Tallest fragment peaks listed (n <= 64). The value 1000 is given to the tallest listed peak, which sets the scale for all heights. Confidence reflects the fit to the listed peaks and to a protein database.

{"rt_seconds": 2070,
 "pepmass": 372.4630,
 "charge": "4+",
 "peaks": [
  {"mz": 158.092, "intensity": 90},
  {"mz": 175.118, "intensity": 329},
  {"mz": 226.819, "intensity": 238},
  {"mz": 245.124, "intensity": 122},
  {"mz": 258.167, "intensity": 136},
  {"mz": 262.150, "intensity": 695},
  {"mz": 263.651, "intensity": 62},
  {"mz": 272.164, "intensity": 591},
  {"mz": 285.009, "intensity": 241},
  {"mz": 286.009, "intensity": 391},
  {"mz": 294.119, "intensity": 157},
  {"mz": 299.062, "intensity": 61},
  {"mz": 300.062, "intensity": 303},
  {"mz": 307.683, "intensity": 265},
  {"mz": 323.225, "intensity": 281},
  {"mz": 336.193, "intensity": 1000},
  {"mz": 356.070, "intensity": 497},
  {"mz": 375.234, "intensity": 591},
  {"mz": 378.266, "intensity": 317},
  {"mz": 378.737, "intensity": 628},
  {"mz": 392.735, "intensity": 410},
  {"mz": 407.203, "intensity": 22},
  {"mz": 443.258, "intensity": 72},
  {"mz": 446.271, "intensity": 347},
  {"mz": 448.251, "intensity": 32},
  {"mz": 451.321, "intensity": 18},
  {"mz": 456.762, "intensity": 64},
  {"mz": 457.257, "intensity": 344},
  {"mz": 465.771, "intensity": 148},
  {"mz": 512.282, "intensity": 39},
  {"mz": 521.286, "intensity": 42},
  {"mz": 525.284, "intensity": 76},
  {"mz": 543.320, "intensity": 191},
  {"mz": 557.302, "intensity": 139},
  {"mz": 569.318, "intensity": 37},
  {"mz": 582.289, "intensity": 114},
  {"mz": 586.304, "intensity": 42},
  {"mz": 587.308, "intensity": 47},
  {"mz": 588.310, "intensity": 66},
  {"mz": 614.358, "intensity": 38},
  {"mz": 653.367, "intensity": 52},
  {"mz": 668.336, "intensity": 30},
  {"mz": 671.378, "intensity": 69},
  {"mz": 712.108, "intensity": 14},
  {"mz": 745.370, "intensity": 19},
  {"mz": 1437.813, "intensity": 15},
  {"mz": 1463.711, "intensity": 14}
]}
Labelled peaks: 175.118: y1 +R | 262.150: y2 +S | 375.234: y3 +I | 446.271: y4 +A | 543.320: b2 +(+304.21)-TH | 272.164: b2(2+) | 614.358: b3 +A | 307.683: b3(2+) | 671.378: b4 +G | 336.193: b4(2+) | 392.735: b5(2+) +I | 457.257: b6(2+) +E | 521.286: b7(2+) +Q | 158.092: y1-NH3 | 245.124: y2-NH3 | 557.302: y5-NH3 | 653.367: b4-H2O | 448.251: b6-H2O(2+) | 512.282: b7-H2O(2+) | 378.266: a1
Putative peptide: (+304.21)-THAGIEQAISR
Probability: 99%
Runners-up: none in contention
PTMs: a TMTpro tag on the N-terminus | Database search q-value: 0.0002 | Observed mass: 1485.823 Da

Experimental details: Cleaved with trypsin. Instrument for these spectra: Orbitrap Fusion Lumos.